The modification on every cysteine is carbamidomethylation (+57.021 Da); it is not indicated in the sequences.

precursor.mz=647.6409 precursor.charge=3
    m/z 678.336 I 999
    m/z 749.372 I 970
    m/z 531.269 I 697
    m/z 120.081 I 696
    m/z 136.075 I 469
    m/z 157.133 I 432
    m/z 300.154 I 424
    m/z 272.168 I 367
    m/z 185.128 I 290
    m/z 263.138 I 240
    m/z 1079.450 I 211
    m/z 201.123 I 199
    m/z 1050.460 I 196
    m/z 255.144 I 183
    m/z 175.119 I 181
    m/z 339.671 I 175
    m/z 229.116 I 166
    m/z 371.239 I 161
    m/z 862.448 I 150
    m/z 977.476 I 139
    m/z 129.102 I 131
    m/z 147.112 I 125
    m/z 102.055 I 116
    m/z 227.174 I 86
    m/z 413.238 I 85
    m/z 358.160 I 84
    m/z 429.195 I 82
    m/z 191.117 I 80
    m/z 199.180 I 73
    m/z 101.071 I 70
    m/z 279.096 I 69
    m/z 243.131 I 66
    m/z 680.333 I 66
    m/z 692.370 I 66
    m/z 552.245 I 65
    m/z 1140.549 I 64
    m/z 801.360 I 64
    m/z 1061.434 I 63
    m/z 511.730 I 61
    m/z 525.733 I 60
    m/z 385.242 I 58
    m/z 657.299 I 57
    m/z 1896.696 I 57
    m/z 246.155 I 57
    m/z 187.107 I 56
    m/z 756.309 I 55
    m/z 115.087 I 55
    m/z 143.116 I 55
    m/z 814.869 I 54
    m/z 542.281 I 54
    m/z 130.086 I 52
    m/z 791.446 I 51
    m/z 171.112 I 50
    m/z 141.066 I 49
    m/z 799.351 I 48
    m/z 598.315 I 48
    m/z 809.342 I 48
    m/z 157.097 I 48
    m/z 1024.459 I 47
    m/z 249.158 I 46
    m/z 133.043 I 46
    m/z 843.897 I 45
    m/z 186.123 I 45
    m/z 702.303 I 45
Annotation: 175.119: y1 +R | 272.168: y2 +P | 371.239: y3 +V | 186.123: y3²⁺ | 531.269: y4 +C | 678.336: y5 +F | 339.671: y5²⁺ | 749.372: y6 +A | 862.448: y7 +I | 977.476: y8 +D | 1140.549: y9 +Y | 185.128: b2 +AL | 300.154: b3 +D | 413.238: b4 +L | 542.281: b5 +E | 657.299: b6 +D | 801.360: b8 +GS | 1079.450: b10 +YD | 255.144: y2-NH3 | 1061.434: b10-H2O | 157.133: a2 | 385.242: a4 | 201.123: internal LD-CO | 229.116: internal LD | 243.131: internal LE | 279.096: internal YD | 358.160: internal DLE | 102.055: immonium E | 120.081: immonium F | 133.043: immonium C(cam) | 136.075: immonium Y
Top hit: ALDLEDGSYDIAFCVPR
Confidence in the match: 0.99
Elemental formula: C85H129N21O29S
Theoretical neutral mass: 1939.8986 Da
Cleavages seen: 14 of 16
From protein: Lipoxygenase (AXG93_4776s1140, A0A176VTJ9)
Residues: 159-175
Neutral mass: 1939.901 Da
Residues whose order the peaks leave open: A1-L2, G7-S8

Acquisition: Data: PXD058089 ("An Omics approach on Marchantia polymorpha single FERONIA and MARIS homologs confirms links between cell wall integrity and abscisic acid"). Sampled organism(s): Marchantia polymorpha. Conditions of this sample: run type: fraction series; material: thallus with rhizoids; pooled conditions: Tak-1, Tak-2, Mpfer-1, Mpmri-1; extract: strong cation exchange fractionation; fraction: SCX fraction 5. The proteins had been digested by trypsin. The mass spectrometer used was Q Exactive Plus, with HCD as the fragmentation method.